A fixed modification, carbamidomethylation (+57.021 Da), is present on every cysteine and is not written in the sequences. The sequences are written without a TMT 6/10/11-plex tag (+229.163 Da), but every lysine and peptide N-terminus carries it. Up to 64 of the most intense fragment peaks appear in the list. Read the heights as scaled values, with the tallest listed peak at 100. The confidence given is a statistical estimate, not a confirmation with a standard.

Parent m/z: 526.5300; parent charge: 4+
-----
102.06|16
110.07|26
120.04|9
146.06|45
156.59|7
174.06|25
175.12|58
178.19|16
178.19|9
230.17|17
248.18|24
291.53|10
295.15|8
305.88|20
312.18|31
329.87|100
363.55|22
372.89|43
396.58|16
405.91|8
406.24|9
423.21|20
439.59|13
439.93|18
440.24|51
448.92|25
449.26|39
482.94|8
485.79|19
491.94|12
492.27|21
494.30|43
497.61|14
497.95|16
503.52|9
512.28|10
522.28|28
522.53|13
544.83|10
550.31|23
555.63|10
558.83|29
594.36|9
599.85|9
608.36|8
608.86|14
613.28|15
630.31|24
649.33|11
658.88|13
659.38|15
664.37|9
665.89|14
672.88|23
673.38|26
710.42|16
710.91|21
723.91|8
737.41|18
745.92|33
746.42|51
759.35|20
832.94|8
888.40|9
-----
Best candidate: RKEDEVEEW(+3.99)QHR [high, 90%]
PTMs: oxidation to kynurenine on W9
Molecular formula: C84[13C]8H145N25[15N]2O29
Share of listed intensity explained: 62%
Bond coverage: 9 of 11
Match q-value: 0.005
Protein match: Ezrin (EZR, P15311)
Taxon: Homo sapiens
Precursor neutral mass: 2102.091 Da
Fragment annotation:
175.12: y(1)
312.18: y(2)
156.59: y(2)(2+)
440.24: y(3)
630.31: y(4)
759.35: y(5)
888.40: y(6)
291.53: b(3)(3+)
494.30: b(4)(2+)
329.87: b(4)(3+)
558.83: b(5)(2+)
372.89: b(5)(3+)
608.36: b(6)(2+)
405.91: b(6)(3+)
672.88: b(7)(2+)
448.92: b(7)(3+)
737.41: b(8)(2+)
491.94: b(8)(3+)
295.15: y(2)-17
423.21: y(3)-17
613.28: y(4)-17
485.79: b(4)-17(2+)
550.31: b(5)-17(2+)
599.85: b(6)-17(2+)
664.37: b(7)-17(2+)
522.28: precursor-17(4+)
102.06: imm E
110.07: imm H
230.17: tag ion
406.24: b(6)(3+) iso1
449.26: b(7)(3+) iso1
492.27: b(8)(3+) iso1
522.53: precursor-17(4+) iso1
673.38: b(7)(2+) iso1

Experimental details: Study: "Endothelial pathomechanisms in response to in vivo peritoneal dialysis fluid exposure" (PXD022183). The sample was obtained from Homo sapiens. Micro-dissected arteriolar rings lysed in urea/thiourea/CHAPS buffer, FASP tryptic digestion, TMT 10-plex labelling, pooled, high-pH reverse-phase offline fractionation, low-pH nano-LC-MS/MS with data-dependent top-15 HCD on Orbitrap. Digestion enzyme: trypsin. MS instrument: Q Exactive | fragmentation: HCD.